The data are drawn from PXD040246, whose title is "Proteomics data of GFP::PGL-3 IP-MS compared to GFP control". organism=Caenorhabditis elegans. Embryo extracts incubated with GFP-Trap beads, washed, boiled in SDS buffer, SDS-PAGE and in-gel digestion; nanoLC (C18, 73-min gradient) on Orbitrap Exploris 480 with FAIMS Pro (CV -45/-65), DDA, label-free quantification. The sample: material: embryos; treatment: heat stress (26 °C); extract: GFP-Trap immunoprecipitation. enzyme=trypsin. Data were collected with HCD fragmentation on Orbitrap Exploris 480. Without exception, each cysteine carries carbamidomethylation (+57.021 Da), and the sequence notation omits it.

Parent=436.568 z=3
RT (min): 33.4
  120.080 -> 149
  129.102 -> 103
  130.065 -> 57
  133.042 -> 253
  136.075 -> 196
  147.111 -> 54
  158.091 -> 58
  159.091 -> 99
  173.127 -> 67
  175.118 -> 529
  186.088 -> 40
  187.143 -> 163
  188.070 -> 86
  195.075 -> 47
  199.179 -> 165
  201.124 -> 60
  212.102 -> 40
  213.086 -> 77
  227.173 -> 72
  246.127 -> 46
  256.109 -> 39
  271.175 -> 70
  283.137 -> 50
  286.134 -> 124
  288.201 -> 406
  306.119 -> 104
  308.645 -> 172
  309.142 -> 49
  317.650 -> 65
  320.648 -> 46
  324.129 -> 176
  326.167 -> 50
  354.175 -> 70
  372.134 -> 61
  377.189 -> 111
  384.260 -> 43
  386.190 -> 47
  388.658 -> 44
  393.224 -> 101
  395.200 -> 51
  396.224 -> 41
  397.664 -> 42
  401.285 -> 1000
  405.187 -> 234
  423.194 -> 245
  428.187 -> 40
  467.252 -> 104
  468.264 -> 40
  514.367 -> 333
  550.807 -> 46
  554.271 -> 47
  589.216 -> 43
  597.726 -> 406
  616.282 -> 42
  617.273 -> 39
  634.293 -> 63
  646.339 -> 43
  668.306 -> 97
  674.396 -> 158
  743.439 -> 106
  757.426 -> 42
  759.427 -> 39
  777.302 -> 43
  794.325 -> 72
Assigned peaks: 175.118 y1+; 288.201 y2+; 401.285 y3+; 514.367 y4+; 674.396 y5+; 324.129 b3+; 423.194 b4+; 212.102 b4++; 634.293 b6+; 317.650 b6++; 794.325 b7+; 397.664 b7++; 158.091 y1-NH3+; 271.175 y2-NH3+; 384.260 y3-NH3+; 306.119 b3-H2O+; 405.187 b4-H2O+; 616.282 b6-H2O+; 617.273 b6-NH3+; 308.645 b6-H2O++; 777.302 b7-NH3+; 388.658 b7-H2O++; 395.200 a4+; 199.179 int(LL-CO); 227.173 int(LL); 372.134 int(PNC); 133.042 immonium C(cam)
Suggested sequence: EGHVPNCLLLR
Est. probability: 0.99
Also possible: none
Modified residues: only the fixed ones; Elemental formula: C56H94N18O16S; Calculated monoisotopic mass: 1306.6816 Da; Cleavages seen: 7 of 10; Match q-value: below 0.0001; From protein: Cysteine--tRNA ligase, cytoplasmic (cars-1, O76618); Residues: 699-709; Protein's organism: Caenorhabditis elegans; Neutral mass: 1306.682 Da; Order not fixed by the main ion series: E1-H3, P5-N6